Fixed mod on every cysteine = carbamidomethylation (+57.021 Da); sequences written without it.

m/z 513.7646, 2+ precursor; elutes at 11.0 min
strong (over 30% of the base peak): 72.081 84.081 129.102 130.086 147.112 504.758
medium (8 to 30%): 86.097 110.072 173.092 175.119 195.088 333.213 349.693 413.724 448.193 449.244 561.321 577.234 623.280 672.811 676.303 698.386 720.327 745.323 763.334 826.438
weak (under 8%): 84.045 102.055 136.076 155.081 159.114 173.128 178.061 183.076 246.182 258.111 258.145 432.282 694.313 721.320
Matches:
* EAGAHEVSVK (confidence 99%)
Modifications: none
Theoretical neutral mass: 1025.5142 Da
Share of listed intensity explained: 81%
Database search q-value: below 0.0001
Annotated peaks: [(504.758, "precursor-H2O 2+"), (129.102, "y(1)-H2O"), (147.112, "y(1)"), (72.081, "imm. V"), (84.081, "imm. K-NH3"), (130.086, "y(1)-NH3"), (449.244, "y(9) 2+"), (698.386, "y(6)"), (173.092, "a(2)"), (413.724, "y(8) 2+"), (110.072, "imm. H"), (349.693, "y(6) 2+"), (333.213, "y(3)"), (561.321, "y(5)"), (577.234, "b(6)-H2O"), (826.438, "y(8)"), (676.303, "b(7)-H2O"), (763.334, "b(8)-H2O"), (448.193, "b(5)-H2O"), (432.282, "y(4)"), (183.076, "b(2)-H2O"), (258.111, "b(3)"), (102.055, "a(1)"), (246.182, "y(2)"), (84.045, "imm. E-H2O"), (694.313, "b(7)")]

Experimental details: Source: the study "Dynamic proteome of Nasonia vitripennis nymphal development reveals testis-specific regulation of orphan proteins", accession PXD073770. Species sampled: Nasonia vitripennis. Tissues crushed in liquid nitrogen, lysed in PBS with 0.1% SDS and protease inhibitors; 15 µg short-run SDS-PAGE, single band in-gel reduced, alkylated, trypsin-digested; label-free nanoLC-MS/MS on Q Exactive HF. Digestion: trypsin. Measurements were performed with Q Exactive HF as the instrument.